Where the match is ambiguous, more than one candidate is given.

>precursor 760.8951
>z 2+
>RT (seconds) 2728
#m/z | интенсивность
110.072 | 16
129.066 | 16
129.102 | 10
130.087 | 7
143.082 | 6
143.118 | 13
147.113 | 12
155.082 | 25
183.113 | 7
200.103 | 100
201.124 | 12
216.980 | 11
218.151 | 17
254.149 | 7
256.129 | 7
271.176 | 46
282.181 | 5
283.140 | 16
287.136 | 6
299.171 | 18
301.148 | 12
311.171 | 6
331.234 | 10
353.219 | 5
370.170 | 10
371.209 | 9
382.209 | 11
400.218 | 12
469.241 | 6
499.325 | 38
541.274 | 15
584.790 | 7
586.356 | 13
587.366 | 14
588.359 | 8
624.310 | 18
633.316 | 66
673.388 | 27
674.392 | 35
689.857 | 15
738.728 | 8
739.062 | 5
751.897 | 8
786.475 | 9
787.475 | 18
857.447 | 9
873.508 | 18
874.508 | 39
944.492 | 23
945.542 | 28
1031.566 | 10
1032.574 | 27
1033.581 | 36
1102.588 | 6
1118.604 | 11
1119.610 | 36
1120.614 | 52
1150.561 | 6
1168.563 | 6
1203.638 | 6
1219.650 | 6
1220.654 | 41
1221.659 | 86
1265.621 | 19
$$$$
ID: AALPSHSSAISQHSK
Probability correct: 99%
PTMs: none
Molecular formula: C64H105N21O22
Calculated mass: 1519.7743 Da
Mass error: +0.9 ppm
Cleavages seen: 7 of 14
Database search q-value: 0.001
Observed mass: 1519.776 Da
Termini: one end was not made by the enzyme
Fragment annotation: 110.072 is imm. H, 129.102 is y1-H2O, 130.087 is y1-NH3, 143.082 is b2, 147.113 is y1, 282.181 is ALP internal, 353.219 is b4, 371.209 is y3, 400.218 is AISQ internal, 541.274 is y10(2+), 584.790 is y11(2+), 624.310 is y12-H2O(2+), 633.316 is y12(2+), 689.857 is y13(2+), 751.897 is prec-H2O(2+), 857.447 is y8, 1150.561 is y11-H2O, 1168.563 is y11, 1265.621 is y12

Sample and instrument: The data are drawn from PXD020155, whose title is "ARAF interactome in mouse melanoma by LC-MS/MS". The specimen is from Mus musculus. Recorded for this sample: strain: NRAS-mutated mouse melanoma cells; material: cultured melanoma cells; medium: HAM F-12 with 10% fetal bovine serum; extract: anti-ARAF immunoprecipitation, on-bead tryptic digest. The protease used was trypsin. MS2 spectra: HCD, acquired on Q Exactive HF-X.